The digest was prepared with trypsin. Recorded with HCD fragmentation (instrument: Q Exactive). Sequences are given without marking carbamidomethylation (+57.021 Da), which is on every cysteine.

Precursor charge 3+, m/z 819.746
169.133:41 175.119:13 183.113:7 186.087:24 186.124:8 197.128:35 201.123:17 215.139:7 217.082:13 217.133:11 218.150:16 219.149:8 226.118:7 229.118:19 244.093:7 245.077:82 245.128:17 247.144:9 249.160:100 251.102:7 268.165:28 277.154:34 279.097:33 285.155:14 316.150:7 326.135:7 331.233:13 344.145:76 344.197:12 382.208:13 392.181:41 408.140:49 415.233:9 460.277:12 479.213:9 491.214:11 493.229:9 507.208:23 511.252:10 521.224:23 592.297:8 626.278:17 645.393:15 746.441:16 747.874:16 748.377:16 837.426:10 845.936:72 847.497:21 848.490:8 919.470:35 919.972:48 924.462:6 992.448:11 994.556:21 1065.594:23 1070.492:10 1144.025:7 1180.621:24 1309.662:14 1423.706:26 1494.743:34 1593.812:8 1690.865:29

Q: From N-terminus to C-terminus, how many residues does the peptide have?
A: Length: 22 residues.

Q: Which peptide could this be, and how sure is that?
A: IYDEVFPVANEDAFTTGKELAK
Estimated probability: 99%

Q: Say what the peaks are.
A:
169.133 → int PV-CO
186.087 → int AN
186.124 → int GK
197.128 → int PV
201.123 → y2-NH3+
217.082 → int DE-CO
217.133 → int FP-CO
218.150 → y2+
219.149 → int VF-CO
229.118 → int EV
244.093 → int NE
245.077 → int DE
245.128 → int FP
247.144 → int VF
249.160 → a2+
251.102 → int YD-CO
268.165 → int PVA
277.154 → b2+
279.097 → int YD
285.155 → int VAN
326.135 → int DEV-H2O
331.233 → y3+
344.145 → int DEV
344.197 → int VFP
382.208 → int PVAN
392.181 → b3+
408.140 → int YDE
415.233 → int FPVA
460.277 → y4+
491.214 → int DEVF
493.229 → a4+
507.208 → int YDEV
511.252 → int PVANE
521.224 → b4+
626.278 → int PVANED
645.393 → y6+
746.441 → y7+
747.874 → y14++
748.377 → y14++ M+1
837.426 → y16-NH3++
845.936 → y16++
919.470 → y17++
919.972 → y17++ M+1
994.556 → y9+
1065.594 → y10+
1180.621 → y11+
1309.662 → y12+
1423.706 → y13+
1494.743 → y14+
1593.812 → y15+
1690.865 → y16+